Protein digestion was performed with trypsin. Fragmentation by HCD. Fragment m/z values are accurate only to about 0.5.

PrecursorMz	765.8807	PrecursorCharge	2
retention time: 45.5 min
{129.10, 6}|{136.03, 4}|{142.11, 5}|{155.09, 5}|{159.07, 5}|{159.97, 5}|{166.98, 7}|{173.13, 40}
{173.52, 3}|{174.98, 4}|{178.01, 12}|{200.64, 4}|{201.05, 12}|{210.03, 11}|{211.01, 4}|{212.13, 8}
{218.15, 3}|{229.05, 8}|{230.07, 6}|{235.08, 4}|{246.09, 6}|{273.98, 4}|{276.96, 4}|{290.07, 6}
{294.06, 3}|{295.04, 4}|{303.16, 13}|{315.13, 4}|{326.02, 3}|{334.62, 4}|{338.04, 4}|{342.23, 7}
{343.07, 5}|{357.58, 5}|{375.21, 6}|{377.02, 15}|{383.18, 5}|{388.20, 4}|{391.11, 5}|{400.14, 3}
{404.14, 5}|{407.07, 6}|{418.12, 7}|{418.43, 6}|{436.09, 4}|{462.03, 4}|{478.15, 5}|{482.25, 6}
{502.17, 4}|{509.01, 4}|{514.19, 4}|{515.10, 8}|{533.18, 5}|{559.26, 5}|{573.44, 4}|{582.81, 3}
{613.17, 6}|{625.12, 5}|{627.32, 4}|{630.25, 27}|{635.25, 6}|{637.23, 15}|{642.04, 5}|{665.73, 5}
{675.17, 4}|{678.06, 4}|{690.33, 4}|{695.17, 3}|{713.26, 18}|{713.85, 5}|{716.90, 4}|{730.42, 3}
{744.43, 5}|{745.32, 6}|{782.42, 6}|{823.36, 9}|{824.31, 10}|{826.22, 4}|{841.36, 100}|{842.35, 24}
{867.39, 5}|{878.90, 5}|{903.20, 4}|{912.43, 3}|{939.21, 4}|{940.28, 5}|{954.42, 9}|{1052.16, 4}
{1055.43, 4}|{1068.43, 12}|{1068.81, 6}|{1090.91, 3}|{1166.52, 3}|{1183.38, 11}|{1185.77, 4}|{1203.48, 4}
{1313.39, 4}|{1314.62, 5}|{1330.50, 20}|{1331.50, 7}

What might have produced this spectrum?
TVFDNLPNPDDRK
Assignment confidence: confident
Other candidates: none

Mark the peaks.
129.10: y1-H2O
173.13: a2
201.05: b2
303.16: y2
400.14: y3-H2O
418.12: y3
533.18: y4
559.26: b5-H2O
613.17: y5-NH3
630.25: y5
690.33: b6
823.36: y7-H2O
824.31: y7-NH3
841.36: y7
842.35: y7 13C
954.42: y8
1068.43: y9
1166.52: y10-NH3
1183.38: y10
1330.50: y11
1331.50: y11 13C

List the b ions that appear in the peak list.
b2 and b6.

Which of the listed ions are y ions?
y2, y3, y4, y5, y7, y8, y9, y10 and y11.